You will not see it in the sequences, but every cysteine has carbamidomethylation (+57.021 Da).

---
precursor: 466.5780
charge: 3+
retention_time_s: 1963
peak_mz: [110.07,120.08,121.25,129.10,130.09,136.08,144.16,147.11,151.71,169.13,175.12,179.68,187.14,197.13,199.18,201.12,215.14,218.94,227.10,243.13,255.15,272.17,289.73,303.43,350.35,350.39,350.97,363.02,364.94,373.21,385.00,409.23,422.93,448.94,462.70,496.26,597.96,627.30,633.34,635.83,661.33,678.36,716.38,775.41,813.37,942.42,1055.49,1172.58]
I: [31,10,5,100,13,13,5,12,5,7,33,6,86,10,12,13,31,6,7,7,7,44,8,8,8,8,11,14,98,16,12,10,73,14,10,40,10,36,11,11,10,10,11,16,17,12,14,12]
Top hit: KTLLEGEMSHPR
Estimated confidence: secure
Chemical formula: C59H100N18O19S
Precursor mass error: -0.8 ppm
Share of listed intensity explained: 25%
Bonds covered: 8 of 11
Fragment annotation: 110.07 imm(H) | 175.12 y1 | 255.15 y2-NH3 | 272.17 y2 | 409.23 y3 | 496.26 y4 | 627.30 y5 | 813.37 y7 | 942.42 y8 | 1055.49 y9

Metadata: Sample species: Homo sapiens. The peptides come from proteins digested with trypsin. Fragmentation technique: HCD.